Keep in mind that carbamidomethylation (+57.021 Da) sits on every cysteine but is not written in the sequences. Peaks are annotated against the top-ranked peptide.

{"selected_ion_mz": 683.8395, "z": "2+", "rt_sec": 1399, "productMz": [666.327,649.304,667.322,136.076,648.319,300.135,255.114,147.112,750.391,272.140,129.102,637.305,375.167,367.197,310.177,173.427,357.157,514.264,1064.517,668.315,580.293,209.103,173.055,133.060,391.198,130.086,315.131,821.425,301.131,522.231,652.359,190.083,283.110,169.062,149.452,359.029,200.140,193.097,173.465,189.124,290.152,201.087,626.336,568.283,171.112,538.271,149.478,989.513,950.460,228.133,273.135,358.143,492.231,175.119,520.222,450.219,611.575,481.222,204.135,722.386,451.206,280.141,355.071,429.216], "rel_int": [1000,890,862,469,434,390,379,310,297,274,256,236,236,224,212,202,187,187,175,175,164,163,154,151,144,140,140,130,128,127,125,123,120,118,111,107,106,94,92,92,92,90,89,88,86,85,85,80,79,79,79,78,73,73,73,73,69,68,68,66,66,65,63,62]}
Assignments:
133.060,y1
173.055,y2-NH3
190.083,y2
209.103,b2
280.141,b3
481.222,b5
580.293,b6
637.305,b7
648.319,y13++
750.391,b8
821.425,b9
950.460,b10
1064.517,b11
Shortlist:
* AHASNVGIAENIGN (99%)
Modified residues: none; Chemical formula: C56H91N19O21; Monoisotopic mass: 1365.6637 Da; Share of listed intensity explained: 19%; Cleavages seen: 12 of 13; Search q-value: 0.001; Species: Fusobacterium nucleatum; Measured neutral mass: 1365.664 Da; Specificity: one end was not made by the enzyme

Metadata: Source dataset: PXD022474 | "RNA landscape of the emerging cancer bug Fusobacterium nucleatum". Sample source (organism): Fusobacterium nucleatum subsp. nucleatum ATCC 23726. Conditions of this sample: strain: ATCC 23726. Protein cleavage by trypsin. Instrument: Orbitrap Fusion; fragmentation: HCD.